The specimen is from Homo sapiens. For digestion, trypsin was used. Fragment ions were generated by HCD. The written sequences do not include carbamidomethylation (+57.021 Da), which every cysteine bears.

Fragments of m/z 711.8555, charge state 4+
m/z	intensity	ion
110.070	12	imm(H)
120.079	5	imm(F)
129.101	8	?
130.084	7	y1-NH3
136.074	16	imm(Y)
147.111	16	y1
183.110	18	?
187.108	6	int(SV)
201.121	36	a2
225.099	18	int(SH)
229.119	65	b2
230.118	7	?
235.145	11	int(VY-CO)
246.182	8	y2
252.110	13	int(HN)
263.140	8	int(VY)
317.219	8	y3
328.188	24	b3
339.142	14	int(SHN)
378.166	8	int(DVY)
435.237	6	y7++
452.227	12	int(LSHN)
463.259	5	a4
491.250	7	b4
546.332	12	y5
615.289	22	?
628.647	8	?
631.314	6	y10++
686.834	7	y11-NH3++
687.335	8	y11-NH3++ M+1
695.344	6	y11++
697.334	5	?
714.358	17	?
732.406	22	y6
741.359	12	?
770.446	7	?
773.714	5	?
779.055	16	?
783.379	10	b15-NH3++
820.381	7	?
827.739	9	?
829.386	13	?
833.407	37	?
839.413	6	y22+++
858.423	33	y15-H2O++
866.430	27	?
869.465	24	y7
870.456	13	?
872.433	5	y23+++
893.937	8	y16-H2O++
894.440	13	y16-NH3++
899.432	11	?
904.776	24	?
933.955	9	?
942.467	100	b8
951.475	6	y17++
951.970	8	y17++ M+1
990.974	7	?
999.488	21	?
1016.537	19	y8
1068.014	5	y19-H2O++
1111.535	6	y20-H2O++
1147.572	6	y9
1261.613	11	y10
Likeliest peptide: LDVYLSHNPAGTSVQNMFHWTQAVK as its M+1 isotope
Probability: 90%
Calculated monoisotopic mass: 2842.3861 Da
Cleavages seen: 14 of 24
Protein: Gastric triacylglycerol lipase (LIPF, P07098)
Residues: 275-299
Observed mass: 2843.393 Da (M+1 peak)
Stretches of unproven order: L1-D2, L5-N8, P9-V14, T21-Q22